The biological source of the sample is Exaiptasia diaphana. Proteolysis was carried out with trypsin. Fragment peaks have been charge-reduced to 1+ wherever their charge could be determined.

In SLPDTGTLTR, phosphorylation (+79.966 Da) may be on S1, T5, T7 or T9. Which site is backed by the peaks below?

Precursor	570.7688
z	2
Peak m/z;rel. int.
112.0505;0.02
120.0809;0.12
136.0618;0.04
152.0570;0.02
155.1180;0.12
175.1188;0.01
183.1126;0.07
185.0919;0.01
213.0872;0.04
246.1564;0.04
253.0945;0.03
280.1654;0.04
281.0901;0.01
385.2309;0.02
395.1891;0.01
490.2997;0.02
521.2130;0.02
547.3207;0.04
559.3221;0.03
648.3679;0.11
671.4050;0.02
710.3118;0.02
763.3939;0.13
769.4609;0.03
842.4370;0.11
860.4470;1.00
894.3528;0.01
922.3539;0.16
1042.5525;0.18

The signal assigned to y6 at 648.3679, y7 at 763.3939 and y8 at 860.4470 is compatible with S1 and not with T5. The observation of y6 at 648.3679, y7 at 763.3939 and y8 at 860.4470 is consistent with S1 and inconsistent with T7. There is a fit between y6 at 648.3679, y7 at 763.3939 and y8 at 860.4470 and S1, and none between y6 at 648.3679, y7 at 763.3939 and y8 at 860.4470 and T9. With the modification at S1, the peptide reads S(+79.97)LPDTGTLTR.

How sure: 0.99
Labelled peaks:
175.1188	y1
183.1126	b2-H3PO4
185.0919	internal-PD-CO
213.0872	internal-PD
253.0945	a2
280.1654	b3-H3PO4
281.0901	b2
395.1891	b4-H3PO4
490.2997	y4
547.3207	y5
648.3679	y6
763.3939	y7
842.4370	y8-H2O
860.4470	y8